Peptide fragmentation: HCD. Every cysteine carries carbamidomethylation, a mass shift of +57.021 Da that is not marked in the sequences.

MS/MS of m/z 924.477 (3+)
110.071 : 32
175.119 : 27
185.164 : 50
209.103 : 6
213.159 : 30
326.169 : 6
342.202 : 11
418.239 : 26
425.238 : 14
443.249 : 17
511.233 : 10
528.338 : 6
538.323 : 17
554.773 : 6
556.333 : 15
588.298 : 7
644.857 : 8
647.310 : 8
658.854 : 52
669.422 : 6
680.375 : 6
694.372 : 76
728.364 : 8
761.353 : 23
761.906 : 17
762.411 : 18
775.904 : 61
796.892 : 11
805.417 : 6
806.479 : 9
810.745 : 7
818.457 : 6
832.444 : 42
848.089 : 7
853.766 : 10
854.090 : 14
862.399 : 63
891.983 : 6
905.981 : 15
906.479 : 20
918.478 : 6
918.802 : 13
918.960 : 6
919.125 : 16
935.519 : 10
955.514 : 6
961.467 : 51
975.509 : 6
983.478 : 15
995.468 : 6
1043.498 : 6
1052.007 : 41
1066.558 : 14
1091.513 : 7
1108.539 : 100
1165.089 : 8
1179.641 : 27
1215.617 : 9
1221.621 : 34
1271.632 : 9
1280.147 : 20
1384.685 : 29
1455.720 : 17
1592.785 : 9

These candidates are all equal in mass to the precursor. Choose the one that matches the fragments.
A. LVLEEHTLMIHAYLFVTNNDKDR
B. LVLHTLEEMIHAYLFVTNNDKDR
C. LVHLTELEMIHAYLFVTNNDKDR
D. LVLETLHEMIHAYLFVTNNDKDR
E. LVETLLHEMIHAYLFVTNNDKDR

Candidate E. In terms of matched b and y ions, the counts are 27 for A, 28 for B, 28 for C, 31 for D and 34 for E.

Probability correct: 0.99
Peak identities:
| m/z | ion |
|---|---|
| 175.119 | y1 |
| 418.239 | y3 |
| 647.310 | y5 |
| 761.353 | y6 |
| 862.399 | y7 |
| 961.467 | y8 |
| 1108.539 | y9 |
| 554.773 | y9 2+ |
| 1221.621 | y10 |
| 1384.685 | y11 |
| 1455.720 | y12 |
| 728.364 | y12 2+ |
| 1592.785 | y13 |
| 796.892 | y13 2+ |
| 918.960 | y15 2+ |
| 983.478 | y16 2+ |
| 1052.007 | y17 2+ |
| 1165.089 | y19 2+ |
| 1215.617 | y20 2+ |
| 810.745 | y20 3+ |
| 213.159 | b2 |
| 342.202 | b3 |
| 443.249 | b4 |
| 556.333 | b5 |
| 669.422 | b6 |
| 806.479 | b7 |
| 935.519 | b8 |
| 1066.558 | b9 |
| 1179.641 | b10 |
| 658.854 | b11 2+ |
| 694.372 | b12 2+ |
| 775.904 | b13 2+ |
| 832.444 | b14 2+ |
| 905.981 | b15 2+ |
| 955.514 | b16 2+ |
| 1091.513 | y9-NH3 |
| 1043.498 | y17-NH3 2+ |
| 1271.632 | y21-NH3 2+ |
| 425.238 | b4-H2O |
| 538.323 | b5-H2O |
| 185.164 | a2 |
| 528.338 | a5 |
| 918.478 | prec-H2O 3+ |
| 918.802 | prec-NH3 3+ |
| 209.103 | internal HA |
| 511.233 | internal LHEM |
| 110.071 | imm. H |
| 906.479 | b15 2+ 13C |